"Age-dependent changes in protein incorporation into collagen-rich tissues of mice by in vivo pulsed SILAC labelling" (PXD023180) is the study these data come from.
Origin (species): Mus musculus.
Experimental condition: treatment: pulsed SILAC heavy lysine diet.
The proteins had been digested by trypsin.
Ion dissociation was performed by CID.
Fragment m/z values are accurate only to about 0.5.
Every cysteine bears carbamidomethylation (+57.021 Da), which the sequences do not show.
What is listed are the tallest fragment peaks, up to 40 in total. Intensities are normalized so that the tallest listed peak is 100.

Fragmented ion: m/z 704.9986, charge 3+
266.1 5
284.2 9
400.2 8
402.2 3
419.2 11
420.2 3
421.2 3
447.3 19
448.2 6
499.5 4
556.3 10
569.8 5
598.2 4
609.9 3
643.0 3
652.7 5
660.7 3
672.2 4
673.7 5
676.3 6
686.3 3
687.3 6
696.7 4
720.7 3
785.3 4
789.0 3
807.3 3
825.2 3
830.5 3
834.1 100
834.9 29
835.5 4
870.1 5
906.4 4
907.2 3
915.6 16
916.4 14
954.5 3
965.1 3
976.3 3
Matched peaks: 400.2 -> y3 +PQR; 499.5 -> y4 +V; 834.1 -> y15 2+; 556.3 -> y15 3+; 915.6 -> y16 2+ +Y; 965.1 -> y17 2+ +V; 284.2 -> b3 +SPV; 447.3 -> b4 +Y; 976.3 -> b9; 266.1 -> b3-H2O; 419.2 -> a4; 448.2 -> b4 13C
Top hit: SPVYPESSEGEEHSVVPQR, probability 99%
PTMs: none
Elemental formula: C90H137N25O34
Calculated mass: 2111.9760 Da
Precursor error: -0.9 ppm
Matched intensity: 58%
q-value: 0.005
Protein match: Filaggrin family member 2 (Flg2, A0AAA9WWH7)
Measured neutral mass: 2111.974 Da
Residues the ladder does not order: S1-P2, P5-E9, G10-V15, P17-R19